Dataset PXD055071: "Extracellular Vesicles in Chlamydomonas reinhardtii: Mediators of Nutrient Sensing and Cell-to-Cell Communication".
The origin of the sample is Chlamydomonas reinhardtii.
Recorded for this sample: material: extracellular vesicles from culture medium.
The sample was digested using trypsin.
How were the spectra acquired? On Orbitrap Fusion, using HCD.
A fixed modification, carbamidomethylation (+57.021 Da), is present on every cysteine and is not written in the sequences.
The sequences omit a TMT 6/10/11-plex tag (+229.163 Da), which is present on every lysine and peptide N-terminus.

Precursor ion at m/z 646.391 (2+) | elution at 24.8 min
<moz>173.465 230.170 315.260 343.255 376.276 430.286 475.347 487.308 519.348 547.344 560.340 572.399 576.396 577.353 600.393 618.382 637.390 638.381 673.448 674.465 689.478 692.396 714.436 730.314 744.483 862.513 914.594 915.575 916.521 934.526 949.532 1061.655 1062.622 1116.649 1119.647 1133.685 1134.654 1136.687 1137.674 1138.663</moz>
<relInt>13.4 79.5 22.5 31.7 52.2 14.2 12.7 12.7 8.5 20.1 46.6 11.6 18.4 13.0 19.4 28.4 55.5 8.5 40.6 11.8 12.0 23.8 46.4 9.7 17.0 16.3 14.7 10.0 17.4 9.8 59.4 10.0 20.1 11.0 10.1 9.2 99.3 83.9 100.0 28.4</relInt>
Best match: ISGINW[Oxidation]K (confidence 90%)
Theoretical neutral mass: 1290.7702 Da
Backbone bonds with an ion: 6 of 6
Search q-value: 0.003
Measured neutral mass: 1290.767 Da
Ions assigned: 230.17 intact tag, 315.26 a1, 343.26 b1, 376.28 y1, 430.29 b2, 487.31 b3, 560.34 y2-H2O, 572.40 a4, 600.39 b4, 637.39 parent-H2O²⁺, 692.40 y3, 714.44 b5, 916.52 b6, 949.53 y6